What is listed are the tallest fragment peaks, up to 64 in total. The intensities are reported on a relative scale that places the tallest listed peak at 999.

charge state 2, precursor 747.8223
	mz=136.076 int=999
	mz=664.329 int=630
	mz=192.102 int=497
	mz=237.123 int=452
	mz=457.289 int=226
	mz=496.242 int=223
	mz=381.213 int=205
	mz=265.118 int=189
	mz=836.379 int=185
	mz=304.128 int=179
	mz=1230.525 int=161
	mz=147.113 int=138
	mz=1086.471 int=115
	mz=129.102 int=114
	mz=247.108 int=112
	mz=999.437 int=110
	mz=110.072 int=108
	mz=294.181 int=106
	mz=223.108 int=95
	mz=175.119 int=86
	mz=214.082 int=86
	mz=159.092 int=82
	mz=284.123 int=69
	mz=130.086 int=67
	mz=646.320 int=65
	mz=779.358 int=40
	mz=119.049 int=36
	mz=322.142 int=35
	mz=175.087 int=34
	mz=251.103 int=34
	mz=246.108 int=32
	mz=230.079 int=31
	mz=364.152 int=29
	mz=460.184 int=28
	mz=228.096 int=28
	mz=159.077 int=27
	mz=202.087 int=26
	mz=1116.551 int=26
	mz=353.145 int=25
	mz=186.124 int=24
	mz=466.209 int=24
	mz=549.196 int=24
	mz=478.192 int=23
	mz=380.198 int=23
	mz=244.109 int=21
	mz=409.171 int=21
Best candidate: YTGSSYGDPAN[Deamidated]SFK
ID confidence: near certain
Alternatives: none close
Modifications: deamidation on N11; Molecular formula: C66H91N15O25; Precursor error: -0.7 ppm; Matched intensity: 76%; Bonds covered: 11 of 13; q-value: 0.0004; Stretches of unproven order: Y1-T2, P9-A10
Peaks accounted for:
129.102  y1-H2O
130.086  y1-NH3
136.076  immonium Y
147.113  y1
159.077  int(TG)
223.108  int(SY-CO)
228.096  int(TGS-H2O)
237.123  a2
246.108  int(TGS)
247.108  b2-H2O
251.103  int(SY)
265.118  b2
284.123  int(DPA)
294.181  y2
304.128  b3-H2O
322.142  b3
381.213  y3
409.171  b4
478.192  b5-H2O
496.242  y4
646.320  y6-H2O
664.329  y6
779.358  y7
836.379  y8
999.437  y9
1086.471  y10
1230.525  y12

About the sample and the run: The sample under study is from Escherichia coli. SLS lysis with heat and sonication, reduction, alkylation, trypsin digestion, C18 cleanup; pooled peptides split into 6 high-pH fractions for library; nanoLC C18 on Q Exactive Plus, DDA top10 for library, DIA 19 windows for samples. The sample: run type: fraction series; material: cells; pool: peptides of all growth temperatures (37°C and 42°C); extract: high pH reversed-phase peptide fraction. Enzyme: trypsin.